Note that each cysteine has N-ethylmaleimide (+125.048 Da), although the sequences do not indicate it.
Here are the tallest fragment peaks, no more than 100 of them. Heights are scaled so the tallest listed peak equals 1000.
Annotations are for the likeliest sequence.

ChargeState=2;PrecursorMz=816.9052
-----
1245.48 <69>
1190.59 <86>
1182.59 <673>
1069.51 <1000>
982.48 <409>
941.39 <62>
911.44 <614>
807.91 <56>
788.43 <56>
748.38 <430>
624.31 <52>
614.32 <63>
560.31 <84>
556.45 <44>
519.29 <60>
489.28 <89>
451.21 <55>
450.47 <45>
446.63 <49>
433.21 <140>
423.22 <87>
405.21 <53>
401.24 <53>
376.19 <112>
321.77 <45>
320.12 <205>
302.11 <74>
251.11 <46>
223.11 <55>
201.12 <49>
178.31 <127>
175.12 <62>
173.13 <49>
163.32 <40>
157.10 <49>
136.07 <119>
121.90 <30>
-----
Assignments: y1 at 175.12; y3 at 376.19; y4 at 489.28; y5 at 560.31; y7 at 748.38; y8 at 911.44; y9 at 982.48; y10 at 1069.51; y11 at 1182.59; b2 at 251.11; b4 at 451.21; b3-H2O at 320.12; b4-H2O at 433.21; a2 at 223.11; a4 at 423.22; p-H2O++ at 807.91; SI-CO internal at 173.13; SI internal at 201.12; SSIL internal at 401.24; immonium Y at 136.07
Call: YSSILSAYGMALSNR (99%)
Mods: none; Calculated monoisotopic mass: 1631.7977 Da; Backbone bonds with an ion: 10 of 14; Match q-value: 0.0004; Residues whose order the peaks leave open: Y1-S2, S3-I4, G9-M10, S13-N14

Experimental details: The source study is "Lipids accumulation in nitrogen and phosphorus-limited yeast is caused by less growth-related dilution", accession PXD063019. Organisms in this study: Yarrowia lipolytica and Rhodotorula toruloides. Experimental condition: strain: IFO0880; material: cells; method: label-free data-dependent acquisition, Orbitrap Fusion Lumos. Digestion protease: trypsin. The data were collected using HCD fragmentation.